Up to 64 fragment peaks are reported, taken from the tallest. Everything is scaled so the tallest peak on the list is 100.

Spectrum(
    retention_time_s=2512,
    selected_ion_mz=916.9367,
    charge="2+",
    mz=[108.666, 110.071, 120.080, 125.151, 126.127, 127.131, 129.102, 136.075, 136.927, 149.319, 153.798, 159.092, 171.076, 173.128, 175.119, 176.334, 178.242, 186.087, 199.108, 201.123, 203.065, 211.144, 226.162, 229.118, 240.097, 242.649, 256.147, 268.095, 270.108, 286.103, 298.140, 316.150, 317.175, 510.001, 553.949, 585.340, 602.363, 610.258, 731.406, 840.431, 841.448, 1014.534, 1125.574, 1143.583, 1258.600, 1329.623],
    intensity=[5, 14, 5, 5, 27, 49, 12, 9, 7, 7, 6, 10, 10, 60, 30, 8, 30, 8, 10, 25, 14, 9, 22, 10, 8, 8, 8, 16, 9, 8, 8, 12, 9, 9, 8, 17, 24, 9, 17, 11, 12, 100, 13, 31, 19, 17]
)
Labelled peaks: 175.12 = y1 | 602.36 = y5 | 731.41 = y6 | 1014.53 = y8 | 1143.58 = y9 | 1258.60 = y10 | 1329.62 = y11 | 201.12 = b2 | 316.15 = b3 | 585.34 = y5-NH3 | 1125.57 = y9-H2O | 298.14 = b3-H2O | 173.13 = a2 | 203.07 = internal DS | 229.12 = internal LD | 159.09 = imm. W
Rank 1: SLDSTADEPWENTLVR (confidence 99%)
Mods: none; Chemical formula: C78H121N21O30; Monoisotopic mass: 1831.8588 Da; Error: +0.0 ppm; From protein: S9 family peptidase (KCV87_13145, A0AA45R6I9); Location: 288-303; Observed mass: 1831.859 Da; Residues whose order the peaks leave open: S1-L2, S4-T5, P9-W10, N12-V15

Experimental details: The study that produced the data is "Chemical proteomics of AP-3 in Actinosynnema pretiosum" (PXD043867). Derived from Actinosynnema pretiosum. Mycelial lysate incubated with probe, UV 365 nm crosslinking, click to biotin-azide, streptavidin enrichment, on-bead trypsin digestion, TMT 126 (dead-YNE) / 127 (QG-YNE) labelling; nanoLC PepMap C18, Orbitrap Fusion Lumos. Digestion was done with trypsin. Recorded with HCD fragmentation (instrument: Orbitrap Fusion Lumos).